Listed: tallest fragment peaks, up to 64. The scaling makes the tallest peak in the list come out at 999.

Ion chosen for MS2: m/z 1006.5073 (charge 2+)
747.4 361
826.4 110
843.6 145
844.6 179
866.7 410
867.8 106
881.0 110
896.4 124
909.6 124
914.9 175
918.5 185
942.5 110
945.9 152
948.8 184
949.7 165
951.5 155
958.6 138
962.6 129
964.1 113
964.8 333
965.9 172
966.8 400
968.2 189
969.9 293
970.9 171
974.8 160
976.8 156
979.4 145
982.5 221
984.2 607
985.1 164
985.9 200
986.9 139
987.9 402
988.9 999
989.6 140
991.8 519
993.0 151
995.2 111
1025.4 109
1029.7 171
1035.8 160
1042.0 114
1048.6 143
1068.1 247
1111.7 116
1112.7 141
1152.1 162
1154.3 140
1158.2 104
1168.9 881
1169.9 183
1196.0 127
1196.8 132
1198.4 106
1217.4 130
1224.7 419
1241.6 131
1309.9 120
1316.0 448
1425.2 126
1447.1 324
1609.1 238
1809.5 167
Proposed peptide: LAM(ox)FSMFGFFTQAIVTGK (75%); else LAMFSM(ox)FGFFTQAIVTGK (25%)
Observed mass: 2011.000 Da
Peak assignments, assuming the first:
y11	1168.9
y12	1316.0
y9	964.8
y13	1447.1
b14	1609.1
y11 isotope	1169.9
b7	844.6
y16^2+	914.9
y9 isotope	965.9
b9	1048.6
y10	1111.7

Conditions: Source species: Selaginella moellendorffii. Experimental condition: run type: fraction series; material: green tissue; extract: native protein extract, size exclusion chromatography; fraction: SEC fraction 05. Protein cleavage by trypsin. Acquisition instrument: Orbitrap Fusion Lumos. The fragment scans are low resolution (about ±0.5 m/z).